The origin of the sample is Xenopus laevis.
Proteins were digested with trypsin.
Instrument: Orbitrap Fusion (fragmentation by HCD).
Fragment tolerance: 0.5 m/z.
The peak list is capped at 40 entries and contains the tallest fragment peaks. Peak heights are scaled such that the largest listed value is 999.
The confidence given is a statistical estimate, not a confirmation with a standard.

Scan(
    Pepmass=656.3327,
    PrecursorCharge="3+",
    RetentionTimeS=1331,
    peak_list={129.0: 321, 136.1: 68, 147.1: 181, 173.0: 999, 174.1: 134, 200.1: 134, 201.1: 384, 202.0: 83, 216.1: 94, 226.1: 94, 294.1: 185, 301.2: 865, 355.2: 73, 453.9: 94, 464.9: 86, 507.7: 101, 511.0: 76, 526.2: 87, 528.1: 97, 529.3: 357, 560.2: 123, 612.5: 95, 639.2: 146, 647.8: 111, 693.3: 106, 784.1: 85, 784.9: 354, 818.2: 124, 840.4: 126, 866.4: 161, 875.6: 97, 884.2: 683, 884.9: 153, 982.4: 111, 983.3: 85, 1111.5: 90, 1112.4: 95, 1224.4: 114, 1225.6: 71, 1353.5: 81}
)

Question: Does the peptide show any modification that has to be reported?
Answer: No, nothing to report.

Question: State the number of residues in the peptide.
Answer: Residue count: 17.

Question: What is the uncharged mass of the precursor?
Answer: 1965.976 Da, from (m/z − 1.00728) × 3.

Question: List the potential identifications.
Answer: TVAQSQQLETSTQRDFK, secure, 99%

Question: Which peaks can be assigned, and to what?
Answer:
m/z 173.0: a2
m/z 884.2: y15++
m/z 201.1: b2
m/z 784.9: y13++
m/z 129.0: y1-H2O
m/z 294.1: y2
m/z 147.1: y1
m/z 1224.4: y10
m/z 982.4: y8
m/z 693.3: y5
m/z 612.5: y10++
m/z 1111.5: y9
m/z 983.3: y8 isotope
m/z 1225.6: y10 isotope